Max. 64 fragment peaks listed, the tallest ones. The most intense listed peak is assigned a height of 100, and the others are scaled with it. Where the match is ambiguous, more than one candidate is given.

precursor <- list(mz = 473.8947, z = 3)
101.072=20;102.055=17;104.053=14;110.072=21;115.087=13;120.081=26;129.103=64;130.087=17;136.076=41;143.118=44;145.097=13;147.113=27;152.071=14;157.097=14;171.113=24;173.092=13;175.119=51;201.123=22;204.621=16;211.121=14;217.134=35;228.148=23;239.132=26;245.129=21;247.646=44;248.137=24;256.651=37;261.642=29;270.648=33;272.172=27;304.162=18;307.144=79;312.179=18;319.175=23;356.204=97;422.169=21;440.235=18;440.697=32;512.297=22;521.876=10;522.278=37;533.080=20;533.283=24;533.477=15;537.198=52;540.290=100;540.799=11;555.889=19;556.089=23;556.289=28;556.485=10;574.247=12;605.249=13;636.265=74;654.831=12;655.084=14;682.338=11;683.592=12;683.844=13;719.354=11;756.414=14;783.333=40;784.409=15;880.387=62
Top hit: ARQPSPFVDDC(+57.02)K
Reliability: 99%
Other candidates: n/a
Share of listed intensity explained: 56% | Bond coverage: 9 of 11 | Protein's organism: Homo sapiens | Neutral mass: 1418.662 Da
Peaks accounted for:
mz,ion
540.290,b5
356.204,b3
307.144,y2
636.265,y5
129.103,y1-H2O
880.387,y7
537.198,y4
783.333,y6
522.278,b5-H2O
217.134,internal PF-CO
270.648,b5²⁺
440.697,y7²⁺
261.642,b5-H2O²⁺
147.113,y1
120.081,imm F
319.175,b6²⁺
228.148,b2
512.297,a5
422.169,y3
245.129,internal PF
101.072,imm Q
130.087,y1-NH3
784.409,b7
756.414,a7
211.121,b2-NH3
574.247,internal PFVDD

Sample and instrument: Sample species: Homo sapiens. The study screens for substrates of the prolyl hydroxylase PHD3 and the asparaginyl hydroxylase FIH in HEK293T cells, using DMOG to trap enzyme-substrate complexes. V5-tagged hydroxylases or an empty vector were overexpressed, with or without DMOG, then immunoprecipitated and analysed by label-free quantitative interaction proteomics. Sample details: strain: HEK293T; medium: DMEM with 10% fetal calf serum and 2 mM glutamine; method: Q Exactive, HCD, label-free. enzyme=trypsin. Method used for fragmentation: HCD.